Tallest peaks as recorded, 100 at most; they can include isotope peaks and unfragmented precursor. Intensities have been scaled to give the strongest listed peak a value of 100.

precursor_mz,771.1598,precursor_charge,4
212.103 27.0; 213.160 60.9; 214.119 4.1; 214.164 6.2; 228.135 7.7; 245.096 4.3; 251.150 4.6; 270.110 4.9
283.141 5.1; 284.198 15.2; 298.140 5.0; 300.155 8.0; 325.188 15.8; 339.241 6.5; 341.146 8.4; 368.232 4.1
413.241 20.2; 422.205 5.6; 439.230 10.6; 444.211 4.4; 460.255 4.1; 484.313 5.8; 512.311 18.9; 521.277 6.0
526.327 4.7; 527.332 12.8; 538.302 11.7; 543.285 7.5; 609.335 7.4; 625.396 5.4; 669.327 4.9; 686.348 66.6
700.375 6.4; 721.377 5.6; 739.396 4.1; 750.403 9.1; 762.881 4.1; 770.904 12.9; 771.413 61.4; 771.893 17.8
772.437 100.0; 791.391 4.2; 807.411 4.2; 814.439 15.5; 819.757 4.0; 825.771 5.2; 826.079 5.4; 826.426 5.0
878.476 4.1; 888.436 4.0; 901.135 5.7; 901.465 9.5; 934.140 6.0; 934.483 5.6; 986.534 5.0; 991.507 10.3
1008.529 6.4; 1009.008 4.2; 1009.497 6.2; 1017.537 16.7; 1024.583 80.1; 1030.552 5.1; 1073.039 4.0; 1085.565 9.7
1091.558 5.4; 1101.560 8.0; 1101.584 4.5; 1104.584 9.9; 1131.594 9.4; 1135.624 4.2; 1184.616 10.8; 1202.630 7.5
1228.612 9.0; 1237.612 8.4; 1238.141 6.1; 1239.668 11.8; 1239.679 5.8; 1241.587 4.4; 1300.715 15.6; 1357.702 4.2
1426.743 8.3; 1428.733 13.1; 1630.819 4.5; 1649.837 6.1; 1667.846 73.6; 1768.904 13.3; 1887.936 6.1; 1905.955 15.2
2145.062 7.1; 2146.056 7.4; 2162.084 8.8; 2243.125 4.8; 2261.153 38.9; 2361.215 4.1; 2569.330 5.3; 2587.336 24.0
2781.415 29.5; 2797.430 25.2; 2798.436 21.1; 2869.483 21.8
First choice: LVAPNLNVVQQHTPEAMSQPLKPENAQK (0.99)
PTMs: none
Formula: C134H221N39O42S
Monoisotopic mass: 3080.6077 Da
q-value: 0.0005
Observed mass: 3080.610 Da
Peak assignments:
| m/z | ion |
|---|---|
| 212.103 | internal-PN |
| 213.160 | b2 |
| 214.119 | internal-NV |
| 214.164 | b2 isotope |
| 228.135 | internal-NL |
| 283.141 | internal-APN |
| 284.198 | b3 |
| 298.140 | internal-PEA |
| 325.188 | internal-PNL |
| 339.241 | internal-PLK |
| 341.146 | internal-PEN |
| 439.230 | internal-PNLN |
| 460.255 | y4 |
| 538.302 | internal-PNLNV |
| 669.327 | y6-17 |
| 686.348 | y6 |
| 721.377 | y13^2 |
| 814.439 | y7 |
| 901.135 | y24^3 |
| 901.465 | y24^3 isotope |
| 1009.008 | y18-17^2 |
| 1024.583 | y9 |
| 1073.039 | y19-17^2 |
| 1135.624 | y10-17 |
| 1228.612 | y22-18^2 |
| 1237.612 | y22^2 |
| 1239.668 | y11 |
| 1426.743 | y26-17^2 |
| 1649.837 | y15-18 |
| 1667.846 | y15 |
| 1768.904 | y16 |
| 1887.936 | y17-18 |
| 1905.955 | y17 |
| 2145.062 | y19-17 |
| 2146.056 | y19-17 isotope |
| 2162.084 | y19 |
| 2243.125 | y20-18 |
| 2261.153 | y20 |
| 2569.330 | y23-18 |
| 2587.336 | y23 |
| 2781.415 | y25-17 |
| 2869.483 | y26 |

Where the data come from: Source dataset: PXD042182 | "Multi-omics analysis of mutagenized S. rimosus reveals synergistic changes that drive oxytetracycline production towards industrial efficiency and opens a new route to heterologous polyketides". The analysed material came from Streptomyces rimosus subsp. rimosus. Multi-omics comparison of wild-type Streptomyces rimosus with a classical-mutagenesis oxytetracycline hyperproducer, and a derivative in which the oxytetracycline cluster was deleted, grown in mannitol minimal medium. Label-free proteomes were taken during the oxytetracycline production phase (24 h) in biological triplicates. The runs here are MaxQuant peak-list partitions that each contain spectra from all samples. Recorded for this sample: material: cells. Protease used: trypsin. MS instrument: Q Exactive HF. These are deconvoluted peaks, so an ion of higher charge, the precursor included, can appear at its 1+ m/z.